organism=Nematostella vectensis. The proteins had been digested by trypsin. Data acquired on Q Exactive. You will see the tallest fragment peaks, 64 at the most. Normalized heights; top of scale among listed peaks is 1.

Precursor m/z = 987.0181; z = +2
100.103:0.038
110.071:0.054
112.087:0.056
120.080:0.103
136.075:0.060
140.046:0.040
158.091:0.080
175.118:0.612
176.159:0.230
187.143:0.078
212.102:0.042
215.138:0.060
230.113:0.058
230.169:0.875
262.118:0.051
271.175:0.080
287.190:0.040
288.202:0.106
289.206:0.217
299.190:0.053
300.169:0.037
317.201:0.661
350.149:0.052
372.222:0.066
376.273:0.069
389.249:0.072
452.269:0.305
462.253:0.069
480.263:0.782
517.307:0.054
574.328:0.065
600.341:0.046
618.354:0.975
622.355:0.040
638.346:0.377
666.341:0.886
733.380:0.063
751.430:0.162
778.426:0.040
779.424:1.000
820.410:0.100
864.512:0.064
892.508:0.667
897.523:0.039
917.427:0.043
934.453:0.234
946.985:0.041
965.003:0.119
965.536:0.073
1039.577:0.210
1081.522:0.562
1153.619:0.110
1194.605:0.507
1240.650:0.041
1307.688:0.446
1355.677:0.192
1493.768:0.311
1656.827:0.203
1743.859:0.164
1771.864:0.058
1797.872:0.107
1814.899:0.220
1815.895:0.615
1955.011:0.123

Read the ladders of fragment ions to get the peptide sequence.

The precursor is at m/z 987.0181, its charge is 2+, and its neutral mass is 1972.022 Da.

The y-ion series, read from the C-terminus, with a start of 19.018 (water plus a proton):
y1 175.118: +156.100 = R
y2 288.202: +113.084 = L/I
y3 389.249: +101.047 = T
y4 517.307: +128.058 = Q
y5 618.354: +101.047 = T
y6 733.380: +115.026 = D
y7 820.410: +87.030 = S
y8 934.453: +114.043 = N
y9 1081.522: +147.069 = F
y10 1194.605: +113.083 = L/I
y11 1307.688: +113.083 = L/I
y12 1493.768: +186.080 = W
y13 1656.827: +163.059 = Y
How far from the last y ion to MH+? 316.20 = S with the terminal +229.16

We read the b series from the N-terminus, starting from a proton (1.007):
b1 317.201: +316.194 = S with the terminal +229.16
b2 480.263: +163.062 = Y
b3 666.341: +186.078 = W
b4 779.424: +113.083 = L/I
b5 892.508: +113.084 = L/I
b6 1039.577: +147.069 = F
b7 1153.619: +114.042 = N
b8 1240.650: +87.031 = S
b9 1355.677: +115.027 = D

The sequence assigned to this spectrum is [TMT6plex]-SYWLIFNSDTQTIR, and its computed mass is 1972.026 Da. The masses do not tell L from I, so that choice is not read from the ladders.

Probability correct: 99%
Fragment assignments: 112.087 is imm(R-NH3); 120.080 is imm(F); 136.075 is imm(Y); 158.091 is y(1)-NH3; 175.118 is y(1); 187.143 is int(TI-CO); 212.102 is int(TQ-H2O); 215.138 is int(TI); 230.113 is int(TQ); 230.169 is intact tag; 262.118 is int(FN); 271.175 is y(2)-NH3; 288.202 is y(2); 289.206 is a(1); 300.169 is int(WL); 317.201 is b(1); 350.149 is int(YW); 372.222 is y(3)-NH3; 389.249 is y(3); 452.269 is a(2); 462.253 is b(2)-H2O; 480.263 is b(2); 517.307 is y(4); 600.341 is y(5)-H2O; 618.354 is y(5); 638.346 is a(3); 666.341 is b(3); 733.380 is y(6); 751.430 is a(4); 779.424 is b(4); 820.410 is y(7); 864.512 is a(5); 892.508 is b(5); 917.427 is y(8)-NH3; 934.453 is y(8); 1039.577 is b(6); 1081.522 is y(9); 1153.619 is b(7); 1194.605 is y(10); 1240.650 is b(8); 1307.688 is y(11); 1355.677 is b(9); 1493.768 is y(12); 1656.827 is y(13)